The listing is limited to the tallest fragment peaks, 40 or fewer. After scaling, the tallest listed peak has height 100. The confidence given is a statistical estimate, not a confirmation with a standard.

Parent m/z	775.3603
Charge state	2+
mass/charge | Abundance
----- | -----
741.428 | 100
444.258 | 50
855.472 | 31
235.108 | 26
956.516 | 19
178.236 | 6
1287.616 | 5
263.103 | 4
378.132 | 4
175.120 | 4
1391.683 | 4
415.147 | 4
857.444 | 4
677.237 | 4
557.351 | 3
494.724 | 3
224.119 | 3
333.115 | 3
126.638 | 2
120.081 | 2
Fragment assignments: 175.120 y1 +R, 444.258 y4 +PTA, 557.351 y5 +L, 741.428 y7 +PS, 855.472 y8 +N, 956.516 y9 +T, 1287.616 y12 +DDT, 263.103 b2 +DF, 378.132 b3 +D, 677.237 b6-H2O, 235.108 a2, 120.081 imm(F)
Proposed sequence: DFDDTTNPSLPTAR
Match confidence: 99%
Close rivals: nothing close
Modifications: none | Theoretical neutral mass: 1548.7056 Da | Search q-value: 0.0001 | Taxon: Trichoplusia ni | Neutral mass: 1548.706 Da

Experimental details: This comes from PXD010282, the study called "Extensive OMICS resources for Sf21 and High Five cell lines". Species listed for the study: Spodoptera frugiperda and Trichoplusia ni. The sample: strain: High Five; material: cells; extract: tryptic peptides, high pH reversed-phase prefractionated; method: MaxQuant Andromeda peak list, HCD FTMS. Protease used: trypsin. Fragment m/z values are singly charged equivalents where a charge could be assigned, and as recorded otherwise.